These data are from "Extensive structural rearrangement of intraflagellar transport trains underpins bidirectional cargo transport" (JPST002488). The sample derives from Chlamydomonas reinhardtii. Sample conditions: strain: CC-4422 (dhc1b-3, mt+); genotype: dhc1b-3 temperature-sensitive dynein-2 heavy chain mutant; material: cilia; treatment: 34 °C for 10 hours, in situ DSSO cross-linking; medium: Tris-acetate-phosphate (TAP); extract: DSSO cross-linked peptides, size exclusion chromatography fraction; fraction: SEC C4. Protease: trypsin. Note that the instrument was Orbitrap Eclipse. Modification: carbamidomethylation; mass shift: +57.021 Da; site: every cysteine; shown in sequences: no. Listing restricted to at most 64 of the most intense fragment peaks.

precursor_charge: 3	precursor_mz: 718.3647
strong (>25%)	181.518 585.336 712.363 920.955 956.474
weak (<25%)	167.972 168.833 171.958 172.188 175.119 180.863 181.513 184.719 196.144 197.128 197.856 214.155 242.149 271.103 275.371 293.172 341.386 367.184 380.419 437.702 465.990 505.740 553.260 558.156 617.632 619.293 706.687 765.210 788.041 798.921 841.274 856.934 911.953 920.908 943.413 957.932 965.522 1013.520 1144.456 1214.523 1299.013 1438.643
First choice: QIAEDAQRDLDEALPALER [0.90]
Modifications: none; Precursor error: -1.7 ppm; Matched intensity: 56%; Bonds covered: 6 of 18; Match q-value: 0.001; Taxon: Chlamydomonas reinhardtii; Observed mass: 2152.072 Da
Peaks accounted for:
y1	175.119
a2	214.155
b2	242.149
y5++	293.172
y5	585.336
b11-H2O++	619.293
precursor-H2O+++	712.363
y14++	798.921
y16-H2O++	911.953
y16++	920.955
y17++	956.474
y9	1013.520
b13-NH3	1438.643